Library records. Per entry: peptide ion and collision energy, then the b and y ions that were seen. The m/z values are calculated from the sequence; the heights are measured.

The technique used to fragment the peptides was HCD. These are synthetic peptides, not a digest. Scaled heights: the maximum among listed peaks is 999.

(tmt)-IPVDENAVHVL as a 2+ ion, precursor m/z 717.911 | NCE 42
231.170[100] = y2
343.254[999] = b1
368.229[180] = y3
440.307[40] = b2
539.375[230] = b3
654.402[350] = b4
783.445[270] = b5
897.488[280] = b6
968.525[330] = b7
1067.593[130] = b8

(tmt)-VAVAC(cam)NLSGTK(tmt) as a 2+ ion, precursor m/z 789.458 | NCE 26
329.239[919] = b1
376.276[370] = y1
400.276[719] = b2
477.323[150] = y2
499.344[999] = b3
534.345[400] = y3
570.381[569] = b4
621.377[559] = y4
625.342[30] = y10^2
730.412[220] = b5
734.461[230] = y5
844.455[260] = b6
848.504[340] = y6
957.539[330] = b7
1008.535[509] = y7
1044.571[230] = b8
1079.572[979] = y8
1101.592[70] = b9
1178.640[410] = y9
1202.640[160] = b10
1249.677[869] = y10

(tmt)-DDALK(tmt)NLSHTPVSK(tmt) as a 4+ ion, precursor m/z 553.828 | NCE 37
330.218[230] = y4^2
345.197[40] = b1
376.276[130] = y1
380.742[30] = y5^2
460.224[120] = b2
463.308[749] = y2
484.945[80] = b9^3
501.305[200] = b5^2
518.628[170] = b10^3
531.261[90] = b3
550.979[30] = b11^3
558.327[430] = b6^2
562.376[300] = y3
613.012[20] = b13^3
614.869[410] = b7^2
623.372[30] = y13^3
658.385[999] = b8^2
659.429[999] = y4
726.914[170] = b9^2
760.477[70] = y5
777.438[40] = b10^2
1115.646[10] = b6
1315.762[10] = b8

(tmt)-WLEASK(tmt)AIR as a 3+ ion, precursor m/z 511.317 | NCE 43
175.119[999] = y1
288.203[80] = y2
358.753[20] = y4^2
359.240[80] = y3
402.269[30] = y5^2
416.250[440] = b1
437.787[200] = y6^2
502.309[80] = y7^2
529.334[310] = b2
558.851[180] = y8^2
587.355[410] = b6^2
622.874[200] = b7^2
658.376[300] = b3
679.416[100] = b8^2
729.413[110] = b4
803.530[40] = y5
816.445[80] = b5
874.567[70] = y6
1003.610[80] = y7
1116.694[70] = y8

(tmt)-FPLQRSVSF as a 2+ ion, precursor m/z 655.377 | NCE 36
166.086[70] = y1
253.118[110] = y2
377.239[470] = b1
436.271[140] = b5^2
474.291[30] = b2
479.787[90] = b6^2
529.321[60] = b7^2
572.837[100] = b8^2
587.375[220] = b3
595.320[40] = y5
715.434[140] = b4
723.378[50] = y6
836.462[40] = y7
933.515[999] = y8

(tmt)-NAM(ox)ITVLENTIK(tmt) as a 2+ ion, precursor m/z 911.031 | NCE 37
344.213[569] = b1
376.276[999] = y1
415.250[559] = b2
489.360[320] = y2
562.286[270] = b3
590.407[220] = y3
675.370[100] = b4
704.450[360] = y4
776.417[160] = b5
833.493[300] = y5
875.486[130] = b6
946.577[380] = y6
988.570[70] = b7
1045.646[270] = y7
1117.612[40] = b8
1146.693[300] = y8
1231.655[40] = b9
1259.777[120] = y9
1332.703[20] = b10